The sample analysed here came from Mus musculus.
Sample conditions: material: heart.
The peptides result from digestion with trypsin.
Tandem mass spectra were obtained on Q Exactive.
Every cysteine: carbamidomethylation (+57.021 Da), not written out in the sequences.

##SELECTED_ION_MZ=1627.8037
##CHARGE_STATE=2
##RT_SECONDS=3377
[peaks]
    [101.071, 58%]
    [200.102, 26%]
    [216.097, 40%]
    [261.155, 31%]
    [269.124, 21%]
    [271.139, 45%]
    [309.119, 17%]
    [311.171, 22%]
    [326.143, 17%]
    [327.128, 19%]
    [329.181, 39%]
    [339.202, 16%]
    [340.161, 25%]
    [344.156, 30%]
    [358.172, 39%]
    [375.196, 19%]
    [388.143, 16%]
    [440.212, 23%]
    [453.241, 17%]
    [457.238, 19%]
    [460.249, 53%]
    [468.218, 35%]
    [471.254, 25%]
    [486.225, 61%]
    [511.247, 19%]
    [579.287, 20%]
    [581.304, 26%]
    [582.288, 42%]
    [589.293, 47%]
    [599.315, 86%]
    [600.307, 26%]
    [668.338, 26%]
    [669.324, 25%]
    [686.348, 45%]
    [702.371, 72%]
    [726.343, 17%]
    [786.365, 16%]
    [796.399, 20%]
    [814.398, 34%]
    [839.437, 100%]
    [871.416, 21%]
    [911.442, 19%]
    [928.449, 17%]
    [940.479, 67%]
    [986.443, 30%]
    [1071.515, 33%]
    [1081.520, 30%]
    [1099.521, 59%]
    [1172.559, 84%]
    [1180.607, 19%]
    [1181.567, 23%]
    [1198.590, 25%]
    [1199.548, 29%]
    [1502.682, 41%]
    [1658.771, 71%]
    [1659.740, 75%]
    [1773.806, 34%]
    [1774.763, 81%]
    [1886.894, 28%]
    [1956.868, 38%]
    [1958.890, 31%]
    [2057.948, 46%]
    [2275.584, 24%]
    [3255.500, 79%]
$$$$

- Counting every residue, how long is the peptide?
  The peptide is 31 residues long.

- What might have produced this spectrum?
  AAQSQLSQGDLVVAIDGVNTDTMTHLEAQNK - very strong

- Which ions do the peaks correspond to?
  {"261.16": "y2", "460.25": "y4", "589.29": "y5", "702.37": "y6", "839.44": "y7", "940.48": "y8", "1071.52": "y9", "1172.56": "y10", "1502.68": "y13", "1658.77": "y15", "1773.81": "y16", "1886.89": "y17", "271.14": "b3", "358.17": "b4", "486.23": "b5", "599.32": "b6", "686.35": "b7", "814.40": "b8", "871.42": "b9", "986.44": "b10", "1099.52": "b11", "1198.59": "b12", "340.16": "b4-H2O", "468.22": "b5-H2O", "581.30": "b6-H2O", "582.29": "b6-NH3", "668.34": "b7-H2O", "669.32": "b7-NH3", "796.40": "b8-H2O", "1081.52": "b11-H2O", "1180.61": "b12-H2O", "1181.57": "b12-NH3", "200.10": "int AQ", "216.10": "int QS", "311.17": "int SQL-H2O", "326.14": "int QSQ-H2O", "329.18": "int SQL", "344.16": "int QSQ", "388.14": "int SQGD", "457.24": "int QSQL", "101.07": "immonium Q"}